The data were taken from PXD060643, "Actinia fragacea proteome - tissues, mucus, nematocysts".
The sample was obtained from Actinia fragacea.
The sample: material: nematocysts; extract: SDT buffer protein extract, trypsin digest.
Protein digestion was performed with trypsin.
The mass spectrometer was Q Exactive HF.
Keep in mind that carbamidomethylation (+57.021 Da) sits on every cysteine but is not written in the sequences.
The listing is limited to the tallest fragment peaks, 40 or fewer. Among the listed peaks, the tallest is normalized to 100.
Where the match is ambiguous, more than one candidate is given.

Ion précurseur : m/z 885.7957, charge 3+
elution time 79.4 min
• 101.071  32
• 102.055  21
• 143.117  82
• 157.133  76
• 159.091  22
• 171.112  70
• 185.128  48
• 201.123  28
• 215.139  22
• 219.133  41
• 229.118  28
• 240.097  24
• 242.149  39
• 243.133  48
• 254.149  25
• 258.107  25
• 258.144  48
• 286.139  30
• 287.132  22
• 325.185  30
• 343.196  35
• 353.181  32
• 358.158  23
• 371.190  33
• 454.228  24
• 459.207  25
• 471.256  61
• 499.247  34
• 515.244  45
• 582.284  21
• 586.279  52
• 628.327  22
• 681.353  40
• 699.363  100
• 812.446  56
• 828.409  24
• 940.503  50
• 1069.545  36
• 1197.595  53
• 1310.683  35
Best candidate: AISAQDLLQEQLELQQTLEDLGLS, probability 90%
Precursor error: +0.1 ppm
Backbone bonds with an ion: 11 of 23
Protein match: AP complex subunit sigma (LOC116293371, A0A6P8HNQ1)
Position in protein: 134-157
Precursor neutral mass: 2654.365 Da
Peak identities: 699.36 b(7), 143.12 int LG-CO, 157.13 a(2), 171.11 int LG, 471.26 b(5), 812.45 b(8), 1197.60 b(11), 586.28 b(6), 940.50 b(9), 243.13 int LE, 258.14 y(3)-H2O, 185.13 b(2), 219.13 y(2), 681.35 b(7)-H2O, 242.15 int LQ, 1069.55 b(10), 343.20 b(4), 1310.68 b(12), 499.25 int LQEQ, 371.19 int LQE, 101.07 immonium Q, 353.18 int LQE-H2O, 325.19 b(4)-H2O, 286.14 int DLG, 229.12 int DL, 201.12 y(2)-H2O, 258.11 int QE, 254.15 b(3)-H2O, 459.21 int TLED, 454.23 b(5)-NH3, 240.10 int QE-H2O, 358.16 int LED, 215.14 int TL, 287.13 int SAQ, 102.06 immonium E